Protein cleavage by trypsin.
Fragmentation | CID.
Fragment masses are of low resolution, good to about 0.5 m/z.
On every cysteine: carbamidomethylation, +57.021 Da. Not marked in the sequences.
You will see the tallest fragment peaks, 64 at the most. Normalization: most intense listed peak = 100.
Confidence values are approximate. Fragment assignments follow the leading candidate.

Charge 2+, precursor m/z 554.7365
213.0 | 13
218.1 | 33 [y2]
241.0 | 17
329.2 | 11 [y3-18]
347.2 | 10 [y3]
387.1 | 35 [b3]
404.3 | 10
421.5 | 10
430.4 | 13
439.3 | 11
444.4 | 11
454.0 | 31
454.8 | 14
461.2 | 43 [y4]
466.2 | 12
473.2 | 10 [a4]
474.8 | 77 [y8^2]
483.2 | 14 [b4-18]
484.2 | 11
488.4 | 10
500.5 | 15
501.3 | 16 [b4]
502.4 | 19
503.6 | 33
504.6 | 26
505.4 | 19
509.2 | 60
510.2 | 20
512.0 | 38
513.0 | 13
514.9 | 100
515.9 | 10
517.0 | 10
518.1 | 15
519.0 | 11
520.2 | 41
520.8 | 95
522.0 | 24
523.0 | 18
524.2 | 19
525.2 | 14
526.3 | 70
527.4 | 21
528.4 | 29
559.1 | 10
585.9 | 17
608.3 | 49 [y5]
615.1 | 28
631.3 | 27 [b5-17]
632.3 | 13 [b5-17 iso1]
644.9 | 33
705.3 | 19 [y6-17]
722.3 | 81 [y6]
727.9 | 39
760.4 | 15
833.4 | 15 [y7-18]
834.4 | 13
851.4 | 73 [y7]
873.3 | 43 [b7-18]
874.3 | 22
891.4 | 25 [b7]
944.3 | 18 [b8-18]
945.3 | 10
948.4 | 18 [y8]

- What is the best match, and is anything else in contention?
  1. CPENFNEAK, 99%

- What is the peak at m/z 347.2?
  m/z 347.2 represents y3, namely the last 3 residues (EAK), charge 1+.

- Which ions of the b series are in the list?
  b3, b4 and b7.